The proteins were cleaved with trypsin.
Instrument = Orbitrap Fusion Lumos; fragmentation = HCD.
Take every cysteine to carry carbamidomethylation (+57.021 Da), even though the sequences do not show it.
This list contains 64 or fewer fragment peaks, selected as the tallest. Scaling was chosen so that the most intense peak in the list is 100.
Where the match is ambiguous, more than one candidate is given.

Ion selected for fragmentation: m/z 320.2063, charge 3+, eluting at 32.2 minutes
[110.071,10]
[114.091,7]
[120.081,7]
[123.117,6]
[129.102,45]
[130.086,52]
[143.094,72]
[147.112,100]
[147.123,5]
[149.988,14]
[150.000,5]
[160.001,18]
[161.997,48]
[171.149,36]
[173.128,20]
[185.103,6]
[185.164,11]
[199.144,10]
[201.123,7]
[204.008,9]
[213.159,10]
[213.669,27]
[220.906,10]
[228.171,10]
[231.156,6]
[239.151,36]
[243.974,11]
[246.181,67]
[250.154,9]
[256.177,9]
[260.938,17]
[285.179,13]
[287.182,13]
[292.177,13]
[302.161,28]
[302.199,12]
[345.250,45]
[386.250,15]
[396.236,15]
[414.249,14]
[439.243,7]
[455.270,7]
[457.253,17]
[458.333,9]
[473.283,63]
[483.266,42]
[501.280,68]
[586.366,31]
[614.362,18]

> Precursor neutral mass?
957.597 Da, the result of (m/z minus 1.00728) times 3.

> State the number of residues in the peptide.
The peptide has 9 residues.

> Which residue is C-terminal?
Lysine, i.e. K.

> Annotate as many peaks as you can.
147.112 [y1]; 246.181 [y2]; 345.250 [y3]; 173.128 [y3 2+]; 458.333 [y4]; 287.182 [y8 3+]; 256.177 [b2]; 414.249 [b4]; 501.280 [b5]; 614.362 [b6]; 129.102 [y1-H2O]; 130.086 [y1-NH3]; 228.171 [y2-H2O]; 239.151 [b2-NH3]; 120.081 [b2-NH3 2+]; 396.236 [b4-H2O]; 483.266 [b5-H2O]; 386.250 [a4]; 473.283 [a5]; 586.366 [a6]; 171.149 [int VV-CO]; 185.164 [int LV-CO]; 199.144 [int VV]; 201.123 [int SL]; 213.159 [int LV]

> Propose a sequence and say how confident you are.
VRGTSLVVK
Confidence: 0.99